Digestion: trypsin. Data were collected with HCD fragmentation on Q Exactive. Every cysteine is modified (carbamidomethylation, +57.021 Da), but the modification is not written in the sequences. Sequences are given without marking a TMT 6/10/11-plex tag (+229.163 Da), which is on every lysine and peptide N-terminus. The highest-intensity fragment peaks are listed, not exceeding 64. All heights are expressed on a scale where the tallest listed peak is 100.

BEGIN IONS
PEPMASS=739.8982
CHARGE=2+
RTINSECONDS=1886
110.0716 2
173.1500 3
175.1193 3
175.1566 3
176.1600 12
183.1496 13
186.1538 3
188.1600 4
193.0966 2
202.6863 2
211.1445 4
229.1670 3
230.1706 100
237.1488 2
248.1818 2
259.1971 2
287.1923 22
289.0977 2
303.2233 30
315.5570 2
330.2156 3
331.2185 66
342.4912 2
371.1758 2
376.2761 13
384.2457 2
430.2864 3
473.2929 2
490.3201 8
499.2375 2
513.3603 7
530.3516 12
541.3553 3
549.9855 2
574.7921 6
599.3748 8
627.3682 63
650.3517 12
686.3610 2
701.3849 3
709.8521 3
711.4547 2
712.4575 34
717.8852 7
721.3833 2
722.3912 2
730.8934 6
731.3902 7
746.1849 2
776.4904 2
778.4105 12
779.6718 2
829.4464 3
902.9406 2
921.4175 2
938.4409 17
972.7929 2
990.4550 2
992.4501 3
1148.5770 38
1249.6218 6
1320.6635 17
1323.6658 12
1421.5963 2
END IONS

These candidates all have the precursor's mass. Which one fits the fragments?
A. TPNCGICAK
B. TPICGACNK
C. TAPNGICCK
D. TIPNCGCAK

Answer: B

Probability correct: 0.99
Matched peaks: whole tag at 230.1706, CGA internal at 289.0977, a1 at 303.2233, b1 at 331.2185, PIC internal at 371.1758, y1 at 376.2761, y2-NH3 at 473.2929, y2 at 490.3201, PICGA internal at 499.2375, a3 at 513.3603, b3 at 541.3553, y8++ at 574.7921, y3 at 650.3517, b4 at 701.3849, y4 at 721.3833, p-H2O++ at 730.8934, p-NH3++ at 731.3902, y5 at 778.4105, b6 at 829.4464, y6-NH3 at 921.4175, y6 at 938.4409, y8 at 1148.5770